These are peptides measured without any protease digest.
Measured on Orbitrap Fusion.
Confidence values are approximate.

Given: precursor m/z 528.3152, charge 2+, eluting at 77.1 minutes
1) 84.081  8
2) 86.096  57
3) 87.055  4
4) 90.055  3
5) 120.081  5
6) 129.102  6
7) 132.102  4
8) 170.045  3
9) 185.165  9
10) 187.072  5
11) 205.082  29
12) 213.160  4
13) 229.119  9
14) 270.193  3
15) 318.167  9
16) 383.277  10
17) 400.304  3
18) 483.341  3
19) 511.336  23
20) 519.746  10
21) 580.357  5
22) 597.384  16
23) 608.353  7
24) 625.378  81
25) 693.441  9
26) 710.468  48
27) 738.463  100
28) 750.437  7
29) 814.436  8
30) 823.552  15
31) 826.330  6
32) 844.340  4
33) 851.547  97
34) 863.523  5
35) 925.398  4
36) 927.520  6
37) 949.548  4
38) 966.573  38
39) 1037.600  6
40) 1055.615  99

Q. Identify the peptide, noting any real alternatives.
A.
#1 RLLQNILDA, probability 0.99

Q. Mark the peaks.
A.
  90.055 y1
  205.082 y2
  318.167 y3
  270.193 b2
  383.277 b3
  511.336 b4
  625.378 b5
  738.463 b6
  851.547 b7
  966.573 b8
  187.072 y2-H2O
  608.353 b5-NH3
  949.548 b8-NH3
  483.341 a4
  597.384 a5
  710.468 a6
  823.552 a7
  1055.615 p
  229.119 internal LD
  86.096 imm L/I
  87.055 imm N